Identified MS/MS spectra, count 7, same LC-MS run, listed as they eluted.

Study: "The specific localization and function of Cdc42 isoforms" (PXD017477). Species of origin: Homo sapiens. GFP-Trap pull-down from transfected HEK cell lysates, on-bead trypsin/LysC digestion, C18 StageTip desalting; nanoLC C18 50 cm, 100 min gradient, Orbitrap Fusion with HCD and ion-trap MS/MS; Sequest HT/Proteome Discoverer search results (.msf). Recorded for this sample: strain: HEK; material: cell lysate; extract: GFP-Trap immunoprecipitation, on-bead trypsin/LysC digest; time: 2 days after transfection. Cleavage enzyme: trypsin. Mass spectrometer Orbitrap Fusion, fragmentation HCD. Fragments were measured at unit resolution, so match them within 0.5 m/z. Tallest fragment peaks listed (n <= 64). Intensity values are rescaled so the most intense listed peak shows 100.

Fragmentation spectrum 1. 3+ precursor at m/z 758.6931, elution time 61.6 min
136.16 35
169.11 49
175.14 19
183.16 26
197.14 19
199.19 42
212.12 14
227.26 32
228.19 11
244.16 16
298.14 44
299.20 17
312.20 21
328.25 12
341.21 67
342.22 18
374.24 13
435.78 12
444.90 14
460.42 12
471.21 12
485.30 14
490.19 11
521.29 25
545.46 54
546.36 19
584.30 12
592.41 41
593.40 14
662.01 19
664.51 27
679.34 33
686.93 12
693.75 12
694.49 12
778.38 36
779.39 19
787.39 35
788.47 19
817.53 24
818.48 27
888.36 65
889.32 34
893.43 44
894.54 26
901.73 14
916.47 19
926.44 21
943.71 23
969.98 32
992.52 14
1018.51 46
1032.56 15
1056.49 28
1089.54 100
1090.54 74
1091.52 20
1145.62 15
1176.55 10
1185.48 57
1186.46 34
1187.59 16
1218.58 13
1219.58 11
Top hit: ERTPCAETPAEPVDWAFAQR
Posterior probability: 90%
Assignments:
136.16 35 ?
169.11 49 ?
175.14 19 y1
183.16 26 ?
197.14 19 ?
199.19 42 ?
212.12 14 ?
227.26 32 ?
228.19 11 ?
244.16 16 ?
298.14 44 ?
299.20 17 ?
312.20 21 ?
328.25 12 ?
341.21 67 ?
342.22 18 ?
374.24 13 y3
435.78 12 ?
444.90 14 b8^2
460.42 12 ?
471.21 12 ?
485.30 14 ?
490.19 11 ?
521.29 25 y4
545.46 54 y9^2
546.36 19 ?
584.30 12 b11-H2O^2
592.41 41 y5
593.40 14 ?
662.01 19 ?
664.51 27 ?
679.34 33 ?
686.93 12 ?
693.75 12 y12^2
694.49 12 ?
778.38 36 y6
779.39 19 y6 13C
787.39 35 b7
788.47 19 b7 13C
817.53 24 ?
818.48 27 ?
888.36 65 b8
889.32 34 b8 13C
893.43 44 y7
894.54 26 y7 13C
901.73 14 ?
916.47 19 ?
926.44 21 ?
943.71 23 ?
969.98 32 ?
992.52 14 y8
1018.51 46 ?
1032.56 15 ?
1056.49 28 b10
1089.54 100 y9
1090.54 74 y9 13C
1091.52 20 ?
1145.62 15 ?
1176.55 10 ?
1185.48 57 b11
1186.46 34 b11 13C
1187.59 16 ?
1218.58 13 y10
1219.58 11 y10 13C

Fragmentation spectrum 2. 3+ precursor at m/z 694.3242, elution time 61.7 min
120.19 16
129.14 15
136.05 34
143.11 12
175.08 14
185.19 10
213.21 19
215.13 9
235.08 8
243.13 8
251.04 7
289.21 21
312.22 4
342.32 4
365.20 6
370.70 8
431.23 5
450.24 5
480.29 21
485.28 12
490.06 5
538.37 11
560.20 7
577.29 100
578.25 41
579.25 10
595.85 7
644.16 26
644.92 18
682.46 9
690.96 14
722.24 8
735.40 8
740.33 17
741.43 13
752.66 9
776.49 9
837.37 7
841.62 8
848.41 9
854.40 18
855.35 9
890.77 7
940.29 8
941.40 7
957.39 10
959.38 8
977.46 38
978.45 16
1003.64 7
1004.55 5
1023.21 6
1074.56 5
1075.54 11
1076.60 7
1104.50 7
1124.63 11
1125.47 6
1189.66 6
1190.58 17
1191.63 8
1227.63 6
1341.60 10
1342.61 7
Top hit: AAGSPHLTLEFCNYPSSMR
Posterior probability: 90%
Assignments:
120.19 16 F immonium
129.14 15 ?
136.05 34 Y immonium
143.11 12 b2
175.08 14 y1
185.19 10 ?
213.21 19 ?
215.13 9 ?
235.08 8 ?
243.13 8 ?
251.04 7 ?
289.21 21 y5^2 or y2-NH3
312.22 4 ?
342.32 4 ?
365.20 6 ?
370.70 8 y6^2
431.23 5 ?
450.24 5 ?
480.29 21 y4
485.28 12 ?
490.06 5 ?
538.37 11 ?
560.20 7 y5-NH3
577.29 100 y5
578.25 41 y5 13C
579.25 10 ?
595.85 7 ?
644.16 26 ?
644.92 18 ?
682.46 9 ?
690.96 14 ?
722.24 8 y6-H2O
735.40 8 b8
740.33 17 y6
741.43 13 ?
752.66 9 b14^2
776.49 9 ?
837.37 7 y7-NH3
841.62 8 ?
848.41 9 b9
854.40 18 y7
855.35 9 y7 13C
890.77 7 ?
940.29 8 y8-NH3
941.40 7 ?
957.39 10 y8
959.38 8 ?
977.46 38 b10
978.45 16 b10 13C
1003.64 7 ?
1004.55 5 ?
1023.21 6 ?
1074.56 5 ?
1075.54 11 ?
1076.60 7 ?
1104.50 7 y9
1124.63 11 b11
1125.47 6 b11 13C
1189.66 6 ?
1190.58 17 ?
1191.63 8 ?
1227.63 6 b12
1341.60 10 b13
1342.61 7 b13 13C

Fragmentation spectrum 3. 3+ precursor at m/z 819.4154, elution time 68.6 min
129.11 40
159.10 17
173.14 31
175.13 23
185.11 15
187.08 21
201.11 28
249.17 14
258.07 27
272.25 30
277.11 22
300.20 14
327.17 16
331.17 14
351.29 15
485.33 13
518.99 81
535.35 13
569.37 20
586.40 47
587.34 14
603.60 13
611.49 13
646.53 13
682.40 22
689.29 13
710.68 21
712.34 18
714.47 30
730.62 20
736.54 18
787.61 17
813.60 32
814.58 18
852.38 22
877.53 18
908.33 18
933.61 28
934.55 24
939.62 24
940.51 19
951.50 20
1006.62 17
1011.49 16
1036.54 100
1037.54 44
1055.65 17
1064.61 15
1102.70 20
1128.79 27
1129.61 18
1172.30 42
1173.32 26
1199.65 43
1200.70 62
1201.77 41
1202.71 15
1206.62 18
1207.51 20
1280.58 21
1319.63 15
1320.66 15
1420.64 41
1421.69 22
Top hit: ISFELMREPCITPSGITYDRK
Posterior probability: 90%
Assignments:
129.11 40 y1-H2O
159.10 17 ?
173.14 31 a2
175.13 23 ?
185.11 15 ?
187.08 21 ?
201.11 28 b2
249.17 14 ?
258.07 27 ?
272.25 30 ?
277.11 22 ?
300.20 14 ?
327.17 16 ?
331.17 14 ?
351.29 15 ?
485.33 13 ?
518.99 81 y9^2
535.35 13 ?
569.37 20 y10^2
586.40 47 ?
587.34 14 ?
603.60 13 ?
611.49 13 ?
646.53 13 ?
682.40 22 y5
689.29 13 ?
710.68 21 ?
712.34 18 ?
714.47 30 ?
730.62 20 ?
736.54 18 ?
787.61 17 ?
813.60 32 precursor-H2O^3
814.58 18 ?
852.38 22 y7
877.53 18 b7
908.33 18 ?
933.61 28 ?
934.55 24 ?
939.62 24 y8
940.51 19 ?
951.50 20 ?
1006.62 17 b8
1011.49 16 b18-NH3^2 or b18-H2O^2
1036.54 100 y9
1037.54 44 y9 13C
1055.65 17 ?
1064.61 15 ?
1102.70 20 ?
1128.79 27 y19^2
1129.61 18 ?
1172.30 42 y20^2
1173.32 26 ?
1199.65 43 ?
1200.70 62 ?
1201.77 41 ?
1202.71 15 ?
1206.62 18 b10
1207.51 20 ?
1280.58 21 ?
1319.63 15 b11
1320.66 15 b11 13C
1420.64 41 b12
1421.69 22 b12 13C

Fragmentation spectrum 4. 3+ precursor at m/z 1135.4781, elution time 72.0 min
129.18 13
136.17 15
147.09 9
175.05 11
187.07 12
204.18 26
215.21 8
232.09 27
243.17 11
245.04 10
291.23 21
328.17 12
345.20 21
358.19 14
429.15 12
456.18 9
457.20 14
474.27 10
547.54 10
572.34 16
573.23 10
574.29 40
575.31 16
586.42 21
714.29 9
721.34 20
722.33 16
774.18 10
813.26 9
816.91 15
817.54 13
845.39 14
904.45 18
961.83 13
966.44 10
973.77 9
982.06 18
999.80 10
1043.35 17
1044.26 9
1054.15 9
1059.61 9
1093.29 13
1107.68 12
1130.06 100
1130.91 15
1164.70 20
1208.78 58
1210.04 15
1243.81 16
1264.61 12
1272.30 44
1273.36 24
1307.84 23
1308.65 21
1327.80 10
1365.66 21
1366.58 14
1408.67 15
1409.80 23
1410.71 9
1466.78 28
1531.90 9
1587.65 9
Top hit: QCLEDSDAGASNEYDSSPAAWNKEDFPWSGK
Posterior probability: 90%
Assignments:
129.18 13 y1-H2O
136.17 15 Y immonium
147.09 9 y1
175.05 11 ?
187.07 12 ?
204.18 26 y2
215.21 8 ?
232.09 27 b2
243.17 11 ?
245.04 10 ?
291.23 21 y3
328.17 12 b3-NH3
345.20 21 b3
358.19 14 ?
429.15 12 ?
456.18 9 b4-H2O
457.20 14 b4-NH3
474.27 10 b4
547.54 10 y9^2
572.34 16 ?
573.23 10 ?
574.29 40 y5
575.31 16 y5 13C
586.42 21 ?
714.29 9 ?
721.34 20 y6
722.33 16 ?
774.18 10 ?
813.26 9 ?
816.91 15 y14^2
817.54 13 ?
845.39 14 b8-NH3
904.45 18 ?
961.83 13 y17^2 or b19-H2O^2
966.44 10 ?
973.77 9 ?
982.06 18 ?
999.80 10 ?
1043.35 17 y18^2
1044.26 9 ?
1054.15 9 ?
1059.61 9 ?
1093.29 13 ?
1107.68 12 y19^2
1130.06 100 ?
1130.91 15 ?
1164.70 20 y20^2
1208.78 58 ?
1210.04 15 ?
1243.81 16 y22^2
1264.61 12 ?
1272.30 44 y23^2
1273.36 24 ?
1307.84 23 y24^2
1308.65 21 ?
1327.80 10 ?
1365.66 21 ?
1366.58 14 ?
1408.67 15 y26^2
1409.80 23 ?
1410.71 9 ?
1466.78 28 ?
1531.90 9 ?
1587.65 9 y29^2

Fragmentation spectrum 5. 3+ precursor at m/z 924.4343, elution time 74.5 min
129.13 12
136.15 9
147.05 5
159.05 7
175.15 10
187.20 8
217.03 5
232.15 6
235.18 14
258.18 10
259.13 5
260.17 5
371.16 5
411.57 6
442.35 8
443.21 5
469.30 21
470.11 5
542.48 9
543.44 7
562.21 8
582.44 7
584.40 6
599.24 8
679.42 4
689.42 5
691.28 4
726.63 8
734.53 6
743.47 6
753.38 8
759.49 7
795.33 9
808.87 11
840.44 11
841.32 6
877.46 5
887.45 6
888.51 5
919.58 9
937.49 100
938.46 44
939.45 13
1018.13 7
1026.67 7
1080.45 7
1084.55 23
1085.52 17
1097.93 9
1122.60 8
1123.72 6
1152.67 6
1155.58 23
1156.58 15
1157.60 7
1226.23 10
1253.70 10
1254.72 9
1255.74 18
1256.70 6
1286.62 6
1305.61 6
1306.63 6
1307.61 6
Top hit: IGLNNSPVNGNSSCQMAFPSSQSLYR
Posterior probability: 90%
Assignments:
129.13 12 ?
136.15 9 Y immonium
147.05 5 ?
159.05 7 ?
175.15 10 y1
187.20 8 ?
217.03 5 ?
232.15 6 ?
235.18 14 ?
258.18 10 ?
259.13 5 ?
260.17 5 ?
371.16 5 ?
411.57 6 ?
442.35 8 ?
443.21 5 ?
469.30 21 y8^2
470.11 5 ?
542.48 9 ?
543.44 7 ?
562.21 8 ?
582.44 7 ?
584.40 6 ?
599.24 8 b6
679.42 4 ?
689.42 5 ?
691.28 4 ?
726.63 8 ?
734.53 6 b15-H2O^2
743.47 6 b15^2
753.38 8 y6
759.49 7 y13^2
795.33 9 b8
808.87 11 b16^2
840.44 11 y7
841.32 6 y7 13C
877.46 5 ?
887.45 6 ?
888.51 5 ?
919.58 9 ?
937.49 100 y8
938.46 44 y8 13C
939.45 13 ?
1018.13 7 ?
1026.67 7 ?
1080.45 7 b11
1084.55 23 y9
1085.52 17 y9 13C
1097.93 9 ?
1122.60 8 ?
1123.72 6 ?
1152.67 6 ?
1155.58 23 y10
1156.58 15 y10 13C
1157.60 7 ?
1226.23 10 ?
1253.70 10 ?
1254.72 9 ?
1255.74 18 ?
1256.70 6 ?
1286.62 6 y11
1305.61 6 ?
1306.63 6 ?
1307.61 6 ?

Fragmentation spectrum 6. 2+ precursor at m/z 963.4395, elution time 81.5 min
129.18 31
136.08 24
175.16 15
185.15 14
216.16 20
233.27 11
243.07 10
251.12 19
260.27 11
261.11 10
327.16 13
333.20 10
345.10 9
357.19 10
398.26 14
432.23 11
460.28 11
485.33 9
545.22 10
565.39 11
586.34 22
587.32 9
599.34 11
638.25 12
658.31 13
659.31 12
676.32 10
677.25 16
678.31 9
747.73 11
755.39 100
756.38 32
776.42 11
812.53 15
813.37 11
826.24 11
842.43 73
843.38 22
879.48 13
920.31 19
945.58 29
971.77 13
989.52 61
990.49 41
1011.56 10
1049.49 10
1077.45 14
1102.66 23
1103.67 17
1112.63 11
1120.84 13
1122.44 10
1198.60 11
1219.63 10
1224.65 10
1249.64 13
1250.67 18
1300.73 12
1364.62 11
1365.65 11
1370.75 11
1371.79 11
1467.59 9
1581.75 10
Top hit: NTENCDFLFSPPEVTGR
Posterior probability: 90%
Assignments:
129.18 31 ?
136.08 24 ?
175.16 15 y1
185.15 14 ?
216.16 20 b2
233.27 11 ?
243.07 10 ?
251.12 19 ?
260.27 11 ?
261.11 10 ?
327.16 13 b3-H2O
333.20 10 y3
345.10 9 b3
357.19 10 ?
398.26 14 ?
432.23 11 y4
460.28 11 ?
485.33 9 ?
545.22 10 b5-NH3
565.39 11 ?
586.34 22 ?
587.32 9 ?
599.34 11 ?
638.25 12 ?
658.31 13 y6
659.31 12 ?
676.32 10 ?
677.25 16 b6
678.31 9 ?
747.73 11 ?
755.39 100 y7
756.38 32 y7 13C
776.42 11 ?
812.53 15 ?
813.37 11 ?
826.24 11 ?
842.43 73 y8
843.38 22 y8 13C
879.48 13 ?
920.31 19 b8-NH3
945.58 29 ?
971.77 13 ?
989.52 61 y9
990.49 41 y9 13C
1011.56 10 ?
1049.49 10 ?
1077.45 14 ?
1102.66 23 y10
1103.67 17 y10 13C
1112.63 11 ?
1120.84 13 ?
1122.44 10 ?
1198.60 11 ?
1219.63 10 ?
1224.65 10 ?
1249.64 13 y11
1250.67 18 ?
1300.73 12 ?
1364.62 11 y12
1365.65 11 b12
1370.75 11 ?
1371.79 11 ?
1467.59 9 y13
1581.75 10 y14

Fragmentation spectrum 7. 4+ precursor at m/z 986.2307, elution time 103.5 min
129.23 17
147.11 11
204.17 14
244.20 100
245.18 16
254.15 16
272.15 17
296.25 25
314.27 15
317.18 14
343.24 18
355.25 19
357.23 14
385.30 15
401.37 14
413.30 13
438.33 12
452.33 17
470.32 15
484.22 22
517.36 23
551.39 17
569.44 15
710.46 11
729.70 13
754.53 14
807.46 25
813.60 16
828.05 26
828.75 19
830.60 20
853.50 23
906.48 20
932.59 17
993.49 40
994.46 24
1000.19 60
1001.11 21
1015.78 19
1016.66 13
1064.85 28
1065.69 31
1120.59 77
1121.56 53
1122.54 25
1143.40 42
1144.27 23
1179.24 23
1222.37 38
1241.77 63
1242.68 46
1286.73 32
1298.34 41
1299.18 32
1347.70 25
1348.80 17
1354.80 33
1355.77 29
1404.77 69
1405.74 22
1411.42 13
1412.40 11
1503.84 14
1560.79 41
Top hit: EKEERGEAVDEGEIAENLPEQEILIQSVCETMVPK
Posterior probability: 90%
Assignments:
129.23 17 ?
147.11 11 y1
204.17 14 ?
244.20 100 y2
245.18 16 ?
254.15 16 ?
272.15 17 ?
296.25 25 ?
314.27 15 ?
317.18 14 ?
343.24 18 y3
355.25 19 ?
357.23 14 ?
385.30 15 ?
401.37 14 ?
413.30 13 ?
438.33 12 ?
452.33 17 ?
470.32 15 ?
484.22 22 ?
517.36 23 ?
551.39 17 ?
569.44 15 ?
710.46 11 ?
729.70 13 ?
754.53 14 ?
807.46 25 y7
813.60 16 ?
828.05 26 ?
828.75 19 ?
830.60 20 ?
853.50 23 ?
906.48 20 y8
932.59 17 ?
993.49 40 y9
994.46 24 y9 13C
1000.19 60 b18^2
1001.11 21 ?
1015.78 19 ?
1016.66 13 ?
1064.85 28 ?
1065.69 31 ?
1120.59 77 ?
1121.56 53 y10
1122.54 25 y10 13C
1143.40 42 ?
1144.27 23 ?
1179.24 23 ?
1222.37 38 ?
1241.77 63 b22^2
1242.68 46 ?
1286.73 32 ?
1298.34 41 b23^2
1299.18 32 ?
1347.70 25 y12
1348.80 17 y12 13C
1354.80 33 b24^2
1355.77 29 ?
1404.77 69 ?
1405.74 22 ?
1411.42 13 b25^2
1412.40 11 ?
1503.84 14 ?
1560.79 41 ?